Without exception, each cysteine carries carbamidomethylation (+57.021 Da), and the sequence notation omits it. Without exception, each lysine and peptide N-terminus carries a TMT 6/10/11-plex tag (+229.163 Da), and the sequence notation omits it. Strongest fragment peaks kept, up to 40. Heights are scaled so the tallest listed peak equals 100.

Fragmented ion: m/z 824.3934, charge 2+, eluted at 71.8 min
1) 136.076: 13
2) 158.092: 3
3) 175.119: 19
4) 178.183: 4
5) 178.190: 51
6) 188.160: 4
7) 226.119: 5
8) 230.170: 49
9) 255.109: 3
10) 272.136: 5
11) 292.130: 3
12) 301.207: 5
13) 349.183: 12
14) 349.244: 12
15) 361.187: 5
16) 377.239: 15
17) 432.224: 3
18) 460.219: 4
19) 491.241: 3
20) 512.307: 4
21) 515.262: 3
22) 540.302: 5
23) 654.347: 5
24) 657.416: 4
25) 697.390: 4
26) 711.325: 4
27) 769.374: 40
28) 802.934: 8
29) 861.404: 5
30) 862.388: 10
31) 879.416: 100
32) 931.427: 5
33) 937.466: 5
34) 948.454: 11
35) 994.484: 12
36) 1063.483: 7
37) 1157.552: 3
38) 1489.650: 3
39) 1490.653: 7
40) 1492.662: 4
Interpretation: FYNDPAGYAMNR, almost certain, 99%
Molecular formula: C71[13C]4H107N18[15N]O21S; Precursor mass error: +0.5 ppm; Share of listed intensity explained: 69%; Backbone bonds with an ion: 8 of 11; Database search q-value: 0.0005; Organism: Homo sapiens; Stretches of unproven order: P5-A6, A9-N11
Ion assignments: y8 (879.42); cleaved tag (230.17); b4 (769.37); y1 (175.12); b1 (377.24); Imm-Y (136.08); b7 (994.48); a1 (349.24); y8-NH3 (862.39); b3 (654.35); b2 (540.30); y2-NH3 (272.14); b6 (937.47); internal-PAG (226.12); internal-PAGYA (460.22); a2 (512.31); y6 (711.33); y1-NH3 (158.09); b8 (1157.55); internal-AGY (292.13); y4 (491.24)

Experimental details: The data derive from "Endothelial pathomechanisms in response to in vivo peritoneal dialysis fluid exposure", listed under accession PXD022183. The specimen is from Homo sapiens. Proteins were proteolysed with trypsin. Tandem mass spectra were obtained on Q Exactive by means of HCD fragmentation.